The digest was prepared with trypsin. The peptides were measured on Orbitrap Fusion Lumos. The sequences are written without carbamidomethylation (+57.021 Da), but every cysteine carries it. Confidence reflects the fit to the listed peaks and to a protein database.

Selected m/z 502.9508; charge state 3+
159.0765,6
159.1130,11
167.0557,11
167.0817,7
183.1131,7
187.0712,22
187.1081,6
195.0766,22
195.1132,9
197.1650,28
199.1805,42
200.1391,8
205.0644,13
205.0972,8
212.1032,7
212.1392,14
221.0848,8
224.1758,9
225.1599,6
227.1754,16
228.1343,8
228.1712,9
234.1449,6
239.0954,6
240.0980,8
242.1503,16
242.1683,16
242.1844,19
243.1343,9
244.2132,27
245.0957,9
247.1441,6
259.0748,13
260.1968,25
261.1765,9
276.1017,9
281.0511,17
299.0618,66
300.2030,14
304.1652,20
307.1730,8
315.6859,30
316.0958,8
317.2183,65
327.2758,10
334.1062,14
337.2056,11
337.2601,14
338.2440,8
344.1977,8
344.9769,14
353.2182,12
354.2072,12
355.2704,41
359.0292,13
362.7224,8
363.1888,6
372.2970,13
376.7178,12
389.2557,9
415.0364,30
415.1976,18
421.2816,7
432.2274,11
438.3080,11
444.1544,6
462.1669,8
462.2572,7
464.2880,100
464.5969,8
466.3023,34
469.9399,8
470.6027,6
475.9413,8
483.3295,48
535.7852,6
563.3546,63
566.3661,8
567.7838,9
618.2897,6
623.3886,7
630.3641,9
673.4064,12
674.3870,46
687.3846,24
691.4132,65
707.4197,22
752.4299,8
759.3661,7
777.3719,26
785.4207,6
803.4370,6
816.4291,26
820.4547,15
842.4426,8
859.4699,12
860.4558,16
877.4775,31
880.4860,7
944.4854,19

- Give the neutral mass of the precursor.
  Taking the proton mass 1.00728 off the m/z and then multiplying by 3 gives 1505.831 Da.

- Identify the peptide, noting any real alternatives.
  KLIQM[Oxidation]GEQVFGIK 99%

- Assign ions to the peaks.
  y2 = 260.1968; y3 = 317.2183; y3++ = 159.1130; y4 = 464.2880; y5 = 563.3546; y6 = 691.4132; y7 = 820.4547; y8 = 877.4775; b2 = 242.1844; b3 = 355.2704; b4 = 483.3295; b4++ = 242.1683; b5 = 630.3641; b5++ = 315.6859; b6 = 687.3846; b6++ = 344.1977; b7 = 816.4291; b8 = 944.4854; y6-NH3 = 674.3870; y7-NH3 = 803.4370; y8-H2O = 859.4699; y8-NH3 = 860.4558; y10-H2O++ = 567.7838; b2-H2O = 224.1758; b2-NH3 = 225.1599; b3-H2O = 337.2601; b3-NH3 = 338.2440; b4-NH3 = 466.3023; b5-CH4SO = 566.3661; b5-NH3++ = 307.1730; b6-CH4SO = 623.3886; b7-CH4SO = 752.4299; b8-CH4SO = 880.4860; a3 = 327.2758; internal GE-CO = 159.0765; internal GE = 187.0712; internal LI-CO = 199.1805; internal QV-CO = 200.1391; internal M[Oxidation]G = 205.0644; internal FG = 205.0972; internal LI = 227.1754; internal QV = 228.1343; internal IQ = 242.1503; internal VF = 247.1441; internal QM[Oxidation] = 276.1017; internal VFG = 304.1652; internal M[Oxidation]GE-H2O = 316.0958; internal M[Oxidation]GE = 334.1062; internal QVFG = 432.2274; internal QM[Oxidation]GE = 462.1669

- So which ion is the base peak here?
  m/z 464.2880 is y4: the last 4 residues (FGIK), charge 1+.

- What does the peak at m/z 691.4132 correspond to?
  The ion y6 gives the peak at m/z 691.4132; it corresponds to the last 6 residues (QVFGIK), charge 1+.

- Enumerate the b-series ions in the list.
  b2, b3, b4, b5, b6, b7 and b8.

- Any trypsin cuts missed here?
  Yes, 1: after K1.